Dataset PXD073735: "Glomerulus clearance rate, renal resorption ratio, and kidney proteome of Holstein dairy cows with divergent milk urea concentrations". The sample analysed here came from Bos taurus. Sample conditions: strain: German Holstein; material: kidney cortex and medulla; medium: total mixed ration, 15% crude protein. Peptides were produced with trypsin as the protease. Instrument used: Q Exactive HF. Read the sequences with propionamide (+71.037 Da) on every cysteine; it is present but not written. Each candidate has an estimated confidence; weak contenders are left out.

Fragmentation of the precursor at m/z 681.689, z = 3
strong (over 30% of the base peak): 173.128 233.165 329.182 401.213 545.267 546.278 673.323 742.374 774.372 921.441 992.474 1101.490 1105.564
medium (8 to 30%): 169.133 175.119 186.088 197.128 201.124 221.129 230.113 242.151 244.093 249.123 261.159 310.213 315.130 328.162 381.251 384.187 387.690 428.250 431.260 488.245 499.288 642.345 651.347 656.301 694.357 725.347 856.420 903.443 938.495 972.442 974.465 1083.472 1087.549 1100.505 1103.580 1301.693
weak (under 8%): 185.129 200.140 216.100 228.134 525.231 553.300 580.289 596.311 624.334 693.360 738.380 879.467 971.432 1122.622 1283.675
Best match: SLQVANEPVLAFTQGSPER
Certainty: 0.99
Molecular formula: C89H143N25O30 | Bonds covered: 14 of 18 | From protein: Delta-1-pyrroline-5-carboxylate dehydrogenase, mitochondrial (ALDH4A1, A7YWE4) | Stretches of unproven order: S1-L2, N6-E7, P8-V9, P17-E18
Identified fragments: 175.119 y1; 401.213 y3; 488.245 y4; 545.267 y5; 673.323 y6; 774.372 y7; 387.690 y7++; 921.441 y8; 992.474 y9; 1105.564 y10; 1301.693 y12; 651.347 y12++; 201.124 b2; 329.182 b3; 428.250 b4; 499.288 b5; 742.374 b7; 938.495 b9; 1122.622 b11; 384.187 y3-NH3; 656.301 y6-NH3; 328.162 y6-H2O++; 974.465 y9-H2O; 1087.549 y10-H2O; 1283.675 y12-H2O; 642.345 y12-H2O++; 725.347 b7-NH3; 173.128 a2; 169.133 int. PV-CO; 185.129 int. LA; 186.088 int. AN; 197.128 int. PV; 200.140 int. QV-CO; 216.100 int. NE-CO; 221.129 int. FT-CO; 228.134 int. QV; 230.113 int. TQ; 242.151 int. LQ; 244.093 int. NE; 249.123 int. FT; 310.213 int. PVL; 315.130 int. ANE; 381.251 int. PVLA